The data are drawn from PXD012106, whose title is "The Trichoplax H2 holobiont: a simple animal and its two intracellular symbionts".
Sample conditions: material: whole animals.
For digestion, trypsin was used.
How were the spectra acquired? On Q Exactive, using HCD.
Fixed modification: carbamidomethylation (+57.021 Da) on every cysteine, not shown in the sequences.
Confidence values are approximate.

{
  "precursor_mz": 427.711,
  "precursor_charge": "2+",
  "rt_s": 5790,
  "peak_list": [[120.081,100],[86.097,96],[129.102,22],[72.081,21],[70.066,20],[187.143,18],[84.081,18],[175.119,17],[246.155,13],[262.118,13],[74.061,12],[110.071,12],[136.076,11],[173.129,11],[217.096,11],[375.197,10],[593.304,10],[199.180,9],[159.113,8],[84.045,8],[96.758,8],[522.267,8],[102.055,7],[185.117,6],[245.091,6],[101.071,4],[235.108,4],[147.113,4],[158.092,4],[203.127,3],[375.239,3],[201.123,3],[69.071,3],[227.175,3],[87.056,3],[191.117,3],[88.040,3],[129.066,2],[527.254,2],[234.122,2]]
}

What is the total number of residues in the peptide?
It contains 7 residues.

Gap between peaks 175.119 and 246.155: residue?
That is a gap of 71.036, so it matches alanine (A) (residue mass 71.037).

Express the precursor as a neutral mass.
It comes to 853.407 Da, via (m/z − 1.00728) × 2.

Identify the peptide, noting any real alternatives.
{"FNAFEAR": 0.99}

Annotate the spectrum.
84.045,imm E-H2O
87.056,imm N
102.055,imm E
120.081,imm F
158.092,y1-NH3
175.119,y1
234.122,a2
245.091,b2-NH3
246.155,y2
262.118,b2
375.197,y3
522.267,y4
593.304,y5

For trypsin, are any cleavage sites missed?
Missed cleavages: none.

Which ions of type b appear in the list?
b2.

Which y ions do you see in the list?
y1, y2, y3, y4 and y5.